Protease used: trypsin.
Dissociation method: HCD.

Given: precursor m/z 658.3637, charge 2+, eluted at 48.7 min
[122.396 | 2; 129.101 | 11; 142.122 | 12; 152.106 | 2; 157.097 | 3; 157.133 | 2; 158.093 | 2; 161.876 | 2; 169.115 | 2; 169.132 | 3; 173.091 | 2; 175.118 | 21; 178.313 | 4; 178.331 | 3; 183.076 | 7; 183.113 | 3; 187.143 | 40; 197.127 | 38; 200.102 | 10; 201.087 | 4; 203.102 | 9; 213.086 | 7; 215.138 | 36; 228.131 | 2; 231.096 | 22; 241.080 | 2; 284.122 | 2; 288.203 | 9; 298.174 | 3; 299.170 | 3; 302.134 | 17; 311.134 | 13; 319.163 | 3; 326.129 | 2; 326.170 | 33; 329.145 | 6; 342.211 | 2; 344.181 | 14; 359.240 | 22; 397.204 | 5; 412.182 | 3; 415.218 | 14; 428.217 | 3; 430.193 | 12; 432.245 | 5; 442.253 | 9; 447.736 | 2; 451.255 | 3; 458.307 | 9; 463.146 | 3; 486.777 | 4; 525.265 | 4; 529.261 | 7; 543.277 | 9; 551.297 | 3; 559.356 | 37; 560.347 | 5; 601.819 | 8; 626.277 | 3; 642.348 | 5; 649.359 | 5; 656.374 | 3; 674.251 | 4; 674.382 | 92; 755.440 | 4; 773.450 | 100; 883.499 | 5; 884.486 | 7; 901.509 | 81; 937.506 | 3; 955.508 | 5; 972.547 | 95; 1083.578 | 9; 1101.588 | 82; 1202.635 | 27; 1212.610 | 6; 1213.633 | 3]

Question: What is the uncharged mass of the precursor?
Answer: 1314.713 Da [(m/z − 1.00728) × 2].

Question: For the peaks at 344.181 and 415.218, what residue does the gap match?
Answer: The spacing of 71.037 matches alanine (A), whose residue mass is 71.037.

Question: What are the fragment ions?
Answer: 158.093 = y1-NH3; 173.091 = internal EA-CO; 175.118 = y1; 183.076 = internal EA-H2O; 187.143 = a2; 197.127 = b2-H2O; 200.102 = internal AQ; 201.087 = internal EA; 203.102 = internal TE-CO; 213.086 = internal TE-H2O; 215.138 = b2; 231.096 = internal TE; 284.122 = internal TEA-H2O; 288.203 = y2; 299.170 = internal AQV; 302.134 = internal TEA; 311.134 = internal EAQ-H2O; 326.170 = b3-H2O; 329.145 = internal EAQ; 342.211 = y3-NH3; 344.181 = b3; 359.240 = y3; 397.204 = b4-H2O; 415.218 = b4; 430.193 = internal TEAQ; 442.253 = y8-H2O(2+); 451.255 = y8(2+); 458.307 = y4; 486.777 = y9(2+); 525.265 = b5-H2O; 543.277 = b5; 551.297 = y10(2+); 559.356 = y5; 601.819 = y11(2+); 642.348 = b6; 649.359 = p-H2O(2+); 656.374 = y6-H2O; 674.382 = y6; 755.440 = y7-H2O; 773.450 = y7; 883.499 = y8-H2O; 884.486 = y8-NH3; 901.509 = y8; 972.547 = y9; 1083.578 = y10-H2O; 1101.588 = y10; 1202.635 = y11

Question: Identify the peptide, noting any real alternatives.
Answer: {"ITEAQVDTVALR": 0.99}

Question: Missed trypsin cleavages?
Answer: None.